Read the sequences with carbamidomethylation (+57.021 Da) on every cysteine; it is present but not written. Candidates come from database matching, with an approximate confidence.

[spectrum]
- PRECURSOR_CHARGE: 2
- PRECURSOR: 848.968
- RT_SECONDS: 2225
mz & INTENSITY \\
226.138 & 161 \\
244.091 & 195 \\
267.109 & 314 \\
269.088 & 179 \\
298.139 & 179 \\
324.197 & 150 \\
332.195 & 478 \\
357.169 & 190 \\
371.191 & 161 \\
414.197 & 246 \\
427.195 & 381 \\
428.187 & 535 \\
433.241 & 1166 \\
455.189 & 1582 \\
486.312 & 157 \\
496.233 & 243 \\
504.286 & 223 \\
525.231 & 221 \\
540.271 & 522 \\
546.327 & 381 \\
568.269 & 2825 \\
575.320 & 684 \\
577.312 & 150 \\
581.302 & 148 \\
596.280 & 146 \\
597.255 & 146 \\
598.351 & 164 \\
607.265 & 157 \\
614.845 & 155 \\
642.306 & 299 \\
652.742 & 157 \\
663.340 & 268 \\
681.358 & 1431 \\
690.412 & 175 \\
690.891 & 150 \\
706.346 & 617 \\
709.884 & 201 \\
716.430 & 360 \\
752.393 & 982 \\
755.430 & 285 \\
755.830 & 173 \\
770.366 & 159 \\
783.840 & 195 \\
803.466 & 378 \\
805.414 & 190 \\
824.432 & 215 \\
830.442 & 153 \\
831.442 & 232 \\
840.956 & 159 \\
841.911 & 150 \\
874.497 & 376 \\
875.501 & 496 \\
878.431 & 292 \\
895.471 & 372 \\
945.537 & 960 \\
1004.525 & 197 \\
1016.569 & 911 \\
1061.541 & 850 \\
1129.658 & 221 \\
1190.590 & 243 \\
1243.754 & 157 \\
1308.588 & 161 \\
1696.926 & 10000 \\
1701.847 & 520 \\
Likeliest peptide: STEHILAAASGLITANK (confidence 0.99)
Monoisotopic mass: 1695.9155 Da | Backbone bonds with an ion: 11 of 16 | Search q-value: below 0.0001 | Neutral mass: 1695.921 Da | Stretches of unproven order: S1-E3, G11-L12, A15-K17
Peak assignments: 332.20 [y3]; 427.20 [a4]; 433.24 [y4]; 455.19 [b4]; 546.33 [y5]; 568.27 [b5]; 663.34 [b6-H2O]; 681.36 [b6]; 690.41 [y14++]; 709.88 [b15-H2O++]; 716.43 [y7]; 752.39 [b7]; 803.47 [y8]; 805.41 [b8-H2O]; 874.50 [y9]; 945.54 [y10]; 1016.57 [y11]; 1129.66 [y12]; 1696.93 [precursor]

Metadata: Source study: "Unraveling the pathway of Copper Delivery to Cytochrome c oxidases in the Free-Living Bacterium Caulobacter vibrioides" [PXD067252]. The sample was taken from Caulobacter vibrioides NA1000. Experimental condition: strain: NA1000; material: whole cells. enzyme=trypsin. The spectra were recorded on timsTOF Pro.